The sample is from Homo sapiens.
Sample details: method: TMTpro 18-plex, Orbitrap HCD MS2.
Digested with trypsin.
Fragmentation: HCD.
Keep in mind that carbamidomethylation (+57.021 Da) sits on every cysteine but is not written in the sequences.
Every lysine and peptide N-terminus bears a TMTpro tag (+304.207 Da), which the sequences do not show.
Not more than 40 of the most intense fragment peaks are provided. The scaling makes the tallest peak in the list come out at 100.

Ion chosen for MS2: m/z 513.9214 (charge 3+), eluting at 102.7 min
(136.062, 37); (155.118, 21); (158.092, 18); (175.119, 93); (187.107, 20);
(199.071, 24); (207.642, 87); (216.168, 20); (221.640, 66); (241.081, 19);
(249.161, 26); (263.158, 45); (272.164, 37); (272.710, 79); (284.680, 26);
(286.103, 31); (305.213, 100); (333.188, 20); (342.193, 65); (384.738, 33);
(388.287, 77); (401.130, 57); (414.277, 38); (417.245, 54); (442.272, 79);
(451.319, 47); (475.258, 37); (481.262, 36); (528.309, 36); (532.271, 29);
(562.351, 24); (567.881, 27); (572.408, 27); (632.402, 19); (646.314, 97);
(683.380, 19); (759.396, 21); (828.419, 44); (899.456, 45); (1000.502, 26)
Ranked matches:
  HTAS(ph)INDLER, probability 99%
Elemental formula: C55[13C]7H104N17[15N]2O24P | Cleavages seen: 7 of 9 | Protein: RecQ-like DNA helicase BLM (BLM, P54132) | Residues: 536-545 | Order not shown by the fragments: A3-S4, L8-E9
Annotated peaks: {"175.119": "y1", "417.245": "y3", "532.271": "y4", "646.314": "y5", "759.396": "y6", "442.272": "b1", "221.640": "b1^2", "272.164": "b2^2", "158.092": "y1-NH3", "828.419": "y7-H3PO4", "899.456": "y8-H3PO4", "1000.502": "y9-H3PO4", "263.158": "b2-H2O^2", "683.380": "b4-H3PO4", "342.193": "b4-H3PO4^2", "414.277": "a1", "481.262": "prec-H3PO4^3", "305.213": "whole tag"}